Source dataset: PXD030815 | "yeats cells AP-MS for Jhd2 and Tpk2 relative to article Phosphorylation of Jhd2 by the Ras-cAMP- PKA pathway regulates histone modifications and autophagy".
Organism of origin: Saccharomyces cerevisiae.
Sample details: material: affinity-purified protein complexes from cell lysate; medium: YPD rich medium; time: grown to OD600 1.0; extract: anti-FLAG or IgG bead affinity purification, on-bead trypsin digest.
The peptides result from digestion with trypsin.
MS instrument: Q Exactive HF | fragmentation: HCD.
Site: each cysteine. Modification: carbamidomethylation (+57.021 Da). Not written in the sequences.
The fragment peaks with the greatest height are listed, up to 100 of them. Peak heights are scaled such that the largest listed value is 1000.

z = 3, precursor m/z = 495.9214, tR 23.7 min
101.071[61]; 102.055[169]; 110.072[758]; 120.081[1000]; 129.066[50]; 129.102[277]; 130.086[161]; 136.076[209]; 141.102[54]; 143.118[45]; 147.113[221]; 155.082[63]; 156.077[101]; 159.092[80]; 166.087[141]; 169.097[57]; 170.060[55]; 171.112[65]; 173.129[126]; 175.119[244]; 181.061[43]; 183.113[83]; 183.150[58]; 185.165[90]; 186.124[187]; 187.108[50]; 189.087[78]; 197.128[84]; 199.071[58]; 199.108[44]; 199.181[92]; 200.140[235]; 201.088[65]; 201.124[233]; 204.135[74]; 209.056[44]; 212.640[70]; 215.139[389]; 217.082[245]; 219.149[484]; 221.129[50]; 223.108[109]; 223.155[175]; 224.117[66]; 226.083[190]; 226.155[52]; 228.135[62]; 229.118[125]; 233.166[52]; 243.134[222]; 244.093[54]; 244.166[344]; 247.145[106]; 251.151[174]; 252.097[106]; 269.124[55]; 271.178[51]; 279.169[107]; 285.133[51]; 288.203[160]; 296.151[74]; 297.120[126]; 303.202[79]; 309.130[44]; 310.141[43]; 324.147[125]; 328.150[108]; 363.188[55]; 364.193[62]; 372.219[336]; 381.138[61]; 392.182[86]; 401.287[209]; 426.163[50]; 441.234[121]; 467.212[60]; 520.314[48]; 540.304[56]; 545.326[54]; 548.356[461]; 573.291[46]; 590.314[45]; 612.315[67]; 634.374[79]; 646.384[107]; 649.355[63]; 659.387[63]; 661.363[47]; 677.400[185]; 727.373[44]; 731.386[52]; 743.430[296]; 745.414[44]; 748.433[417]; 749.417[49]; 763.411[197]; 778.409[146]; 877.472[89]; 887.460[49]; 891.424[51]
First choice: HLVFDFHQVTDK
Estimated probability: 75%
Also possible: none in contention
Neutral mass: 1484.742 Da
Assignments:
ion	m/z
imm(Q)	101.071
imm(H)	110.072
imm(F)	120.081
y1-H2O	129.102
y1-NH3	130.086
y1	147.113
a2	223.155
b2	251.151
y3	363.188
y6(2+)	364.193
y5-NH3	573.291
y5	590.314
b5	612.315
y6	727.373